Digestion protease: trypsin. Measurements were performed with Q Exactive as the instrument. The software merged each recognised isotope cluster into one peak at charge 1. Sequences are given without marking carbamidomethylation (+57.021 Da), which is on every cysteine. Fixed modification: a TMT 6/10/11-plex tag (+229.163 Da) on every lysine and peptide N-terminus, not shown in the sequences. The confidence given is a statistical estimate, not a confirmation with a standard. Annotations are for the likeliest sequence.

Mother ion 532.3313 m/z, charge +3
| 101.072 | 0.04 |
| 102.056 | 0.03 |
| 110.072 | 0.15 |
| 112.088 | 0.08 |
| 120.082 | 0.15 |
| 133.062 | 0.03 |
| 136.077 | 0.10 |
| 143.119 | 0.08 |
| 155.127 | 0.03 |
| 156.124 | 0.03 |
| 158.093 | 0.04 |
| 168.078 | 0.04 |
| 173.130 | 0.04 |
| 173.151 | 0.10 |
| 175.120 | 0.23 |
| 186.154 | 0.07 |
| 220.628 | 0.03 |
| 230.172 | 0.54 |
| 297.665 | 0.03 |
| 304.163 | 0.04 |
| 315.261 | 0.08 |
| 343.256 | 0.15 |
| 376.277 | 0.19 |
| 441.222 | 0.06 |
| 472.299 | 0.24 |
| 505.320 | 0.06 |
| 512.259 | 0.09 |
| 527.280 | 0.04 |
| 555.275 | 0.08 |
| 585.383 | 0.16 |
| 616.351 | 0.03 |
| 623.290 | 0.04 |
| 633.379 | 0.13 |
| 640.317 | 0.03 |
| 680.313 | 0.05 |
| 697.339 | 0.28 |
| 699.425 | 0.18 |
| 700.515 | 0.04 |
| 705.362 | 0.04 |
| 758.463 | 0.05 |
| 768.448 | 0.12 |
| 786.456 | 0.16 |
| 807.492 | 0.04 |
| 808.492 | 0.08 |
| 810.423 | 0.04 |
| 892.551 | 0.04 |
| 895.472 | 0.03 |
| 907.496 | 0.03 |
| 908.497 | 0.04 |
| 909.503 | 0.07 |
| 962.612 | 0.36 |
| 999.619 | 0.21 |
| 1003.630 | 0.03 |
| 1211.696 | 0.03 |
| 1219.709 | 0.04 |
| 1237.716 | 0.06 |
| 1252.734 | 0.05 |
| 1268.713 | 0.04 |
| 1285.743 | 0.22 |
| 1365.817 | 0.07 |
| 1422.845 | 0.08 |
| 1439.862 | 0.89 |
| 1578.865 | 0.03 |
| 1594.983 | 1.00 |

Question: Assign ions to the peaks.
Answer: {"y1": 376.277, "y2": 505.320, "y3": 633.379, "y5": 895.472, "y6": 1252.734, "b1": 343.256, "b2": 700.515, "b4": 962.612, "b6": 1219.709, "y3-17": 616.351, "a1": 315.261, "parent": 1594.983, "Imm-Q": 101.072, "Imm-E": 102.056, "Imm-F": 120.082, "tag ion": 230.172}

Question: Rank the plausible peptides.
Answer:
#1 LKFDQEK, probability 98%

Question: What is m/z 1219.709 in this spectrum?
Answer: That's b6 at m/z 1219.709, in other words the first 6 residues (LKFDQE), charge 1+.